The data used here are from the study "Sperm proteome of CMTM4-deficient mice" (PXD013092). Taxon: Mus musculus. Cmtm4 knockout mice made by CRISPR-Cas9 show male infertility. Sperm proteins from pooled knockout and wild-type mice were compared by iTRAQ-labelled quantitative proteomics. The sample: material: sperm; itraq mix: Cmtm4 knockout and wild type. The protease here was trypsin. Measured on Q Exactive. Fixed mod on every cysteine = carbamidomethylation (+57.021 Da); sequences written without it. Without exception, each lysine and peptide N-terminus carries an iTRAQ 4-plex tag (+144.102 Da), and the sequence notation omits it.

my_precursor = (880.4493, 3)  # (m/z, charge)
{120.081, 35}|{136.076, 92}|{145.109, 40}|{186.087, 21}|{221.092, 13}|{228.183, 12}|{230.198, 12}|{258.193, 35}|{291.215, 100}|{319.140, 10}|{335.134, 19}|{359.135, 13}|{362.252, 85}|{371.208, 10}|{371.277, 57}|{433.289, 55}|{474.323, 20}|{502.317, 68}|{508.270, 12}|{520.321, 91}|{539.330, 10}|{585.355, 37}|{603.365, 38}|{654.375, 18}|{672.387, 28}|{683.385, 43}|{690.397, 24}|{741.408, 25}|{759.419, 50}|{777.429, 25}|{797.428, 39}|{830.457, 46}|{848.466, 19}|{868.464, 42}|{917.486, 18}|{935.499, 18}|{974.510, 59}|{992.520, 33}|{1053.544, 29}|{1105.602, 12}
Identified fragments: 291.22: y1 +K | 362.25: y2 +A | 433.29: y3 +A | 520.32: y4 +S | 683.39: y5 +Y | 797.43: y6 +N | 868.46: y7 +A | 1053.54: y9 +GQ | 258.19: b1 +I | 371.28: b2 +L | 502.32: b3 +M | 603.37: b4 +T | 690.40: b5 +S | 777.43: b6 +S | 848.47: b7 +A | 935.50: b8 +S | 992.52: b9 +G | 1105.60: b10 +I | 585.36: b4-H2O | 672.39: b5-H2O | 759.42: b6-H2O | 830.46: b7-H2O | 917.49: b8-H2O | 974.51: b9-H2O | 230.20: a1 | 474.32: a3 | 186.09: internal GQ | 221.09: internal YG | 319.14: internal GNF | 335.13: internal YGN | 120.08: Imm-F | 136.08: Imm-Y | 145.11: tag ion
Sequences that fit:
* ILMTSSASGIYGNFGQANYSAAK, almost certain
Mods: only the fixed ones
Calculated mass: 2638.3305 Da
Precursor mass error: -1.7 ppm
Share of listed intensity explained: 93%
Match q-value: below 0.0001
Source protein: Peroxisomal multifunctional enzyme type 2 (Hsd17b4, P51660)
Location: 146-168
Observed mass: 2638.326 Da